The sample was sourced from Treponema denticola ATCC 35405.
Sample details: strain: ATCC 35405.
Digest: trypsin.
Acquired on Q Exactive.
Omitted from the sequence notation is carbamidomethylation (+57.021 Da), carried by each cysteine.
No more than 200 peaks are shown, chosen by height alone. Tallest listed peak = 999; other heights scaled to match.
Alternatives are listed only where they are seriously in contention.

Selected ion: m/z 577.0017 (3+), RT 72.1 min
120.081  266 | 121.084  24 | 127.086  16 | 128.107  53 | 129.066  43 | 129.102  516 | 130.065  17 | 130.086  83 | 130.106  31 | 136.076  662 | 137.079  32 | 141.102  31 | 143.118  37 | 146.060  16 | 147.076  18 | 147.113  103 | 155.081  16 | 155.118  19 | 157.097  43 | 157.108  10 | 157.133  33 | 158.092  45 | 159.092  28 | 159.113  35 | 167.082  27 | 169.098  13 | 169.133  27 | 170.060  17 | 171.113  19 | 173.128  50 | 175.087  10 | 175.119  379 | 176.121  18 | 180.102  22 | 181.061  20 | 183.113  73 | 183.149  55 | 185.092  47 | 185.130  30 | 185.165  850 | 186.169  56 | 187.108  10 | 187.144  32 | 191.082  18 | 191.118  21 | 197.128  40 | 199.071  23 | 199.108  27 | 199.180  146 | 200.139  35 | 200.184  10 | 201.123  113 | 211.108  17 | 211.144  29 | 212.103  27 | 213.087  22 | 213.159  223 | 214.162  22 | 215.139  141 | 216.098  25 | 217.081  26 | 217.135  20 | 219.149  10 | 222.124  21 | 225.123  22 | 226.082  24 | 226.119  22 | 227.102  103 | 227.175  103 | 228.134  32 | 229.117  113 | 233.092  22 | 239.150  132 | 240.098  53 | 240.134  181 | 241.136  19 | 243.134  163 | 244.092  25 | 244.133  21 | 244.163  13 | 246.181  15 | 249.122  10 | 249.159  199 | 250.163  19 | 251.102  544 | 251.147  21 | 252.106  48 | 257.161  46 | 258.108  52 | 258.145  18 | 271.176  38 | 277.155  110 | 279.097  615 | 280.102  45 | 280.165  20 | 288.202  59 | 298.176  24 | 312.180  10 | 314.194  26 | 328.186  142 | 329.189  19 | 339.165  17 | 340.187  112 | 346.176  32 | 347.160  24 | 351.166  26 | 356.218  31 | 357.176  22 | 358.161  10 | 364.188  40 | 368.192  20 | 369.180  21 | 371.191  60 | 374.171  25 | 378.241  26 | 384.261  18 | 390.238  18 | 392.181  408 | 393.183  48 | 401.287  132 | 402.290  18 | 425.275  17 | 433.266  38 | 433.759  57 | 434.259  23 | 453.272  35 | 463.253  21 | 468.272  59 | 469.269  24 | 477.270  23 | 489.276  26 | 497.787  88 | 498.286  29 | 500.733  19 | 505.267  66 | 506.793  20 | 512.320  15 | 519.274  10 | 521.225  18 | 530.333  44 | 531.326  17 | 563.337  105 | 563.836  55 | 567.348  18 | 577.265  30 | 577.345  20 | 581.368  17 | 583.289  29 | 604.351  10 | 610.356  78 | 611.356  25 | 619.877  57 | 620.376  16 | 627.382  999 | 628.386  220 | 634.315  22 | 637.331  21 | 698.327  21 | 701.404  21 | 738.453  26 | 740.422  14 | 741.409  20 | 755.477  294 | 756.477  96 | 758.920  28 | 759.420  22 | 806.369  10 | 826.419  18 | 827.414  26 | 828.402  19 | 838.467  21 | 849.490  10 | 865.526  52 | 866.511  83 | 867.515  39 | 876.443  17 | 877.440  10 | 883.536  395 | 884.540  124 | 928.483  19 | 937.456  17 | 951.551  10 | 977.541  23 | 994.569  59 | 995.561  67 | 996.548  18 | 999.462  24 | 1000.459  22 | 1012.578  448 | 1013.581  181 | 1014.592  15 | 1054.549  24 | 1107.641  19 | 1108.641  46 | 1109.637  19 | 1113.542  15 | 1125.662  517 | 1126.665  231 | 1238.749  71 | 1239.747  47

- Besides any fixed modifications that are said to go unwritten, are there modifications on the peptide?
  No, none to report.

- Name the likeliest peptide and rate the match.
  VLDYILEQKPEIIR
Est. probability: 0.99

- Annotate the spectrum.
  Imm-Y	136.076
Imm-Y iso1	137.079
y1-H2O+	157.108
y1-NH3+	158.092
y1+	175.119
y1+ iso1	176.121
a2+	185.165
a2+ iso1	186.169
int. PE-CO	199.108
int. IL-CO	199.180
int. IL-CO iso1	200.184
int. LD-CO	201.123
b2+	213.159
b2+ iso1	214.162
int. LE-CO	215.139
int. LE-H2O	225.123
int. PE	227.102
int. IL	227.175
int. LD	229.117
int. EQ-H2O	240.098
int. LE	243.134
int. YI-CO	249.159
int. YI-CO iso1	250.163
int. DY-CO	251.102
int. DY-CO iso1	252.106
int. QK	257.161
int. EQ	258.108
y2-NH3+	271.176
int. YI	277.155
int. DY	279.097
int. DY iso1	280.102
y2+	288.202
y5++	314.194
b3+	328.186
b3+ iso1	329.189
int. PEI	340.187
int. ILE	356.218
int. LEQ	371.191
y6++	378.241
y3-NH3+	384.261
int. YIL	390.238
int. LDY	392.181
int. LDY iso1	393.183
y3+	401.287
y3+ iso1	402.290
y7-H2O++	433.266
y7-NH3++	433.759
y7-NH3++ iso1	434.259
int. PEII	453.272
y8-H2O++	497.787
y8-H2O++ iso1	498.286
int. LDYI	505.267
y8++	506.793
y4-H2O+	512.320
y4+	530.333
y9++	563.337
y9++ iso1	563.836
y5-NH3+	610.356
y5-NH3+ iso1	611.356
y10++	619.877
y10++ iso1	620.376
y5+	627.382
y5+ iso1	628.386
y11++	701.404
y6-NH3+	738.453
y6+	755.477
y6+ iso1	756.477
y12++	758.920
y12++ iso1	759.420
y7-H2O+	865.526
y7-NH3+	866.511
y7-NH3+ iso1	867.515
y7+	883.536
y7+ iso1	884.540
y8-H2O+	994.569
y8+	1012.578
y8+ iso1	1013.581
y8+ iso2	1014.592
y9-NH3+	1108.641
y9-NH3+ iso1	1109.637
y9+	1125.662
y9+ iso1	1126.665
y10+	1238.749
y10+ iso1	1239.747

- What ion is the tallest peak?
  m/z 627.382 is labelled y5+, which refers to the last 5 residues (PEIIR), charge 1+.

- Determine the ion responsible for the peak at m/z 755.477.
  The m/z 755.477 peak is y6+, meaning the last 6 residues (KPEIIR), charge 1+.

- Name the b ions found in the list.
  b2 and b3.

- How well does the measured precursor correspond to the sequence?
  The m/z should be 577.0013 in theory, so the error is +0.6 ppm.